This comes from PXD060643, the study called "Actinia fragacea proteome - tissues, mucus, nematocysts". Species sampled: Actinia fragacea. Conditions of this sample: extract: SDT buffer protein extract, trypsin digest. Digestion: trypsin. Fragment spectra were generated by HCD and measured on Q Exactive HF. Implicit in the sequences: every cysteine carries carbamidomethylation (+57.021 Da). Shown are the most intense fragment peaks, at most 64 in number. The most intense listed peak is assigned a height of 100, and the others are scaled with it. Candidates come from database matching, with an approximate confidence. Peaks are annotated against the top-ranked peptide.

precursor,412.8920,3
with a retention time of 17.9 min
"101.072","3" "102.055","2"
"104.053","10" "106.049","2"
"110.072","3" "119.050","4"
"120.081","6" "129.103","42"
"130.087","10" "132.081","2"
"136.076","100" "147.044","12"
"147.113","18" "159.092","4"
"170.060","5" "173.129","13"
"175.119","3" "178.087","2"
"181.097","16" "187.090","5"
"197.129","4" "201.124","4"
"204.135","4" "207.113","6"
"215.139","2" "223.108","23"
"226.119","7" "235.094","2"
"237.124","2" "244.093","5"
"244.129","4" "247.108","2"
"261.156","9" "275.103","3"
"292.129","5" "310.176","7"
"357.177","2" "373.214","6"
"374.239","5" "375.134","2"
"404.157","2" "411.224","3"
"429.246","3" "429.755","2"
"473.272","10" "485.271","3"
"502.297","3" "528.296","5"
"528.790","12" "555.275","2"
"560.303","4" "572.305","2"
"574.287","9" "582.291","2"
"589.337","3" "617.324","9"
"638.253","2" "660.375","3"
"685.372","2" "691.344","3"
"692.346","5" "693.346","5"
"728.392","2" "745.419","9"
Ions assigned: 147.113 -> y_1 +K; 261.156 -> y_2 +N; 374.239 -> y_3 +L; 502.297 -> y_4 +Q; 617.324 -> y_5 +D; 745.419 -> y_6 +K; 373.214 -> y_6++; 429.755 -> y_7++ +L; 473.272 -> y_8++ +S; 292.129 -> b_2 +YQ; 129.103 -> y_1-H2O; 130.087 -> y_1-NH3; 244.129 -> y_2-NH3; 485.271 -> y_4-NH3; 728.392 -> y_6-NH3; 528.296 -> y_9-H2O++; 528.790 -> y_9-NH3++; 275.103 -> b_2-NH3; 173.129 -> internal SL-CO; 201.124 -> internal SL; 244.093 -> internal DQ; 357.177 -> internal DQL; 101.072 -> Q immonium; 136.076 -> Y immonium
Candidates, best first:
  YQSLKDQLNK | 0.99
Theoretical neutral mass: 1235.6510 Da; Precursor mass error: +2.6 ppm; Share of listed intensity explained: 60%; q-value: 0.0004; Protein: Ribosome-binding protein 1-like (LOC116301044, A0A6P8IH09); Residues: 481-490; Neutral mass: 1235.654 Da; Order not fixed by the main ion series: Y1-Q2